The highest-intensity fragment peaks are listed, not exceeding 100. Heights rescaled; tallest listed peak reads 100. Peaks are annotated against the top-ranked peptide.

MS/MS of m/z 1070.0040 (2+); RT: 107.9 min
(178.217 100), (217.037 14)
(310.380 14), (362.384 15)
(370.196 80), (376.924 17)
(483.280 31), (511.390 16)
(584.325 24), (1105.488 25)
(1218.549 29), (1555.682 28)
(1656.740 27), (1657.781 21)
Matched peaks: b3 = 370.20, b4 = 483.28, b5 = 584.33, y11 = 1105.49, y12 = 1218.55, y15 = 1555.68, y16 = 1656.74
Hits:
1) [+27.9949]-DLLLTSSYLSDSGSTGEHTK	toss-up, 40%
Neutral mass: 2137.993 Da

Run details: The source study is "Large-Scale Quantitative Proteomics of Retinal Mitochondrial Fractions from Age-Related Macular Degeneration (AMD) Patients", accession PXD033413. Organism of origin: Homo sapiens. Sample conditions: material: retinal pigment epithelium, organelle-enriched fraction; clinical group: early AMD (Minnesota Grading System stage 2). Digestion protease: trypsin. Note that the instrument was Orbitrap Fusion Lumos.